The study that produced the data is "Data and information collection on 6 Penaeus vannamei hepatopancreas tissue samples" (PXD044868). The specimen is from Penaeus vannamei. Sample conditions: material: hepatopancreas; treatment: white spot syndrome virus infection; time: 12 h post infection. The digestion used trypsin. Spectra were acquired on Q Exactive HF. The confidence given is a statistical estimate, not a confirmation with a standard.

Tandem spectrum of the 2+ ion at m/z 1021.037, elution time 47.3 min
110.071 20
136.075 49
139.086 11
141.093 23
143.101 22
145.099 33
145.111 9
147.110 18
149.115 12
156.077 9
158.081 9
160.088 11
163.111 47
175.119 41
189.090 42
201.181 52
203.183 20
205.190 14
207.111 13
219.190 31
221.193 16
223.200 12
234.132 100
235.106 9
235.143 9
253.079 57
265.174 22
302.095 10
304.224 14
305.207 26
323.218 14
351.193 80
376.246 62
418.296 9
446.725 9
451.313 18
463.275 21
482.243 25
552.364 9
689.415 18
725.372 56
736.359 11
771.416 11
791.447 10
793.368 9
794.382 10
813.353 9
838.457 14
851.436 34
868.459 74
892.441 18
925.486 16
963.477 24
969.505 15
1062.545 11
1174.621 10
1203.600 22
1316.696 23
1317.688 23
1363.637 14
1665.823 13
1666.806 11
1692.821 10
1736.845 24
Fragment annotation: 175.12 y1 +R, 771.42 y7, 868.46 y8 +P, 969.51 y9 +T, 1203.60 y11 +SF, 1316.70 y12 +I, 1665.82 y15 +SFD, 376.25 b1 +(itraq8)-A, 463.28 b2 +S, 725.37 b4 +FD, 838.46 b5 +I, 925.49 b6 +S, 851.44 y8-NH3, 1736.85 b14-NH3, 1317.69 y12 iso1
Proposed peptides:
- (itraq8)-ASFDISFTPPSGQNIR (99%)
Mods: an iTRAQ 8-plex tag on the N-terminus; Calculated monoisotopic mass: 2040.0583 Da; Intensity explained: 30%; Bond coverage: 9 of 15; Observed mass: 2040.059 Da; Residues whose order the peaks leave open: F3-D4, P10-I15